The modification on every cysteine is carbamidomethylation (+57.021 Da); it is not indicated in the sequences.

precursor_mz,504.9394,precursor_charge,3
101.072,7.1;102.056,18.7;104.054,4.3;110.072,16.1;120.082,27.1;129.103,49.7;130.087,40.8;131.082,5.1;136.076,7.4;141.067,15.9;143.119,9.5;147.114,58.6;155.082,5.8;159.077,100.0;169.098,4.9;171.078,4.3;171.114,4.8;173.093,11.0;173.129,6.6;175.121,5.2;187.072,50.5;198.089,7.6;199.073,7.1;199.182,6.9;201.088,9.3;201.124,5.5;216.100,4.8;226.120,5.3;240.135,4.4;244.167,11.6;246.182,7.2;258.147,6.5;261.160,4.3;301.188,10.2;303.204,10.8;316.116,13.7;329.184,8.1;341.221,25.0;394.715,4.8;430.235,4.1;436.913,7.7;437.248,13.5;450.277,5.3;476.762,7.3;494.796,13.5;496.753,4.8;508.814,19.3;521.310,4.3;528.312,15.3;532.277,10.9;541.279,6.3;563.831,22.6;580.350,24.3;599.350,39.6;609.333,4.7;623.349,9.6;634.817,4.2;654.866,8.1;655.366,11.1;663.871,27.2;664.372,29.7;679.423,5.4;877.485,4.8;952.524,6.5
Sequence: DAEAAHRAGLAFGVK (99%)
Molecular formula: C66H105N21O20
Calculated mass: 1511.7845 Da
Bond coverage: 9 of 14
Organism: Homo sapiens
Precursor neutral mass: 1511.796 Da
Order not fixed by the main ion series: D1-A2, H6-L10
Peak assignments:
y1: 147.114
y2: 246.182
y3: 303.204
y4: 450.277
y5: 521.310
y5^2+: 261.160
y10^2+: 528.312
y11^2+: 563.831
y12^2+: 599.350
y13^2+: 663.871
b2: 187.072
b3: 316.116
b10^2+: 496.753
y1-18: 129.103
y1-17: 130.087
y13-18^2+: 654.866
a2: 159.077
internal-GL-28: 143.119
internal-GL: 171.114
internal-AE-28: 173.093
internal-AE: 201.088
E immonium: 102.056
H immonium: 110.072
F immonium: 120.082
y13-18^2+ isotope: 655.366
y13^2+ isotope: 664.372

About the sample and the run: The sample was prepared from Homo sapiens. Sample details: method: Q Exactive, LC-MS/MS. For digestion, trypsin was used. Fragmentation method: HCD.